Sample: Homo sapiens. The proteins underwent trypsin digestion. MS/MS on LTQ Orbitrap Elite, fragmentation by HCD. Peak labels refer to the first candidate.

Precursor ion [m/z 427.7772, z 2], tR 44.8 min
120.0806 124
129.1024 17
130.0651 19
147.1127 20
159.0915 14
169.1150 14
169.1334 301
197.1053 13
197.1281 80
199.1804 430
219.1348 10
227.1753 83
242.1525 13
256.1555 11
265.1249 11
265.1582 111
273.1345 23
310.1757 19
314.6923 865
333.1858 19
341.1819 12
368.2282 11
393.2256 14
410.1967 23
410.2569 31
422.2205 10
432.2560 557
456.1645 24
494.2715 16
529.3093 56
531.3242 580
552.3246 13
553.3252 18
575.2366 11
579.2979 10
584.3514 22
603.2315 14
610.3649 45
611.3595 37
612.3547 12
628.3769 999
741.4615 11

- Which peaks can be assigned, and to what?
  {"219.1348": "y2", "432.2560": "y4", "531.3242": "y5", "628.3769": "y6", "314.6923": "y6++", "741.4615": "y7", "227.1753": "b2", "610.3649": "y6-H2O", "199.1804": "a2", "169.1334": "internal PV-CO", "197.1281": "internal PV"}

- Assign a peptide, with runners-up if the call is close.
  1. LLPVGRTV	0.99

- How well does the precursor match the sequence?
  theoretical_mz=427.7765; error=+1.5 ppm.

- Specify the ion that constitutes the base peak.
  The m/z 628.3769 peak is y6, meaning the last 6 residues (PVGRTV), charge 1+.

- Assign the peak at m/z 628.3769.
  Identity of m/z 628.3769: y6 - the last 6 residues (PVGRTV), charge 1+.